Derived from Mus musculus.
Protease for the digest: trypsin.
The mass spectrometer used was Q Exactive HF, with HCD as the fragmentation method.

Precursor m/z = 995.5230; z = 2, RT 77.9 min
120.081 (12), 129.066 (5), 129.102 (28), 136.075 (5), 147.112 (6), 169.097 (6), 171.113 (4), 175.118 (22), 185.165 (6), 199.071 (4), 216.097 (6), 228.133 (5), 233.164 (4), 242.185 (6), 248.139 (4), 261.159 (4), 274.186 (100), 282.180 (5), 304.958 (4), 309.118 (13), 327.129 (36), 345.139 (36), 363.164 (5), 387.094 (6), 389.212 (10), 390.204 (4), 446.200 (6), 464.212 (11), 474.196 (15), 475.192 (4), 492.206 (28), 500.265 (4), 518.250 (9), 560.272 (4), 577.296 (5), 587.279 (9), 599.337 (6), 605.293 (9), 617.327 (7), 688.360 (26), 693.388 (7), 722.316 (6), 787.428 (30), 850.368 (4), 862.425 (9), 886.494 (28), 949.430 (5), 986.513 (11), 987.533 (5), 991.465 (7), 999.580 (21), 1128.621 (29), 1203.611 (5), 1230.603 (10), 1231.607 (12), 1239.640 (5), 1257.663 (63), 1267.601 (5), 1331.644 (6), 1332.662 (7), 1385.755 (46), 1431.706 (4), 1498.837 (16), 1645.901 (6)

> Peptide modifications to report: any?
No reportable modification.

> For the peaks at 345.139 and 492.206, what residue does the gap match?
The residue matching the gap of 147.067 is phenylalanine (F), residue mass 147.068.

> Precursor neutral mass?
Using (m/z − 1.00728) × 2, the mass is 1989.031 Da.

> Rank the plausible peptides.
ESQFLKEELVVAVEDVR (almost certain, 99%)

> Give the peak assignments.
274.186 y2, 1257.663 y11, 1385.755 y12, 327.129 b3-18, 345.139 b3, 787.428 y7, 1128.621 y10, 886.494 y8, 492.206 b4, 688.360 y6, 175.118 y1, 999.580 y9, 1498.837 y13, 474.196 b4-18, 120.081 imm. F, 986.513 precursor-18^2, 464.212 a4, 389.212 y3, 518.250 y4, 587.279 b5-18, 605.293 b5, 862.425 b7, 991.465 b8, 693.388 y12^2, 617.327 y5, 216.097 int. SQ, 1645.901 y14, 242.185 int. LK, 363.164 int. SQF, 1203.611 b10, 577.296 a5, 1239.640 y11-18, 199.071 b2-18, 233.164 int. FL-28, 500.265 int. LKEE, 261.159 int. FL, 171.113 int. VA

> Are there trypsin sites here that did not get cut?
Yes, 1: after K6.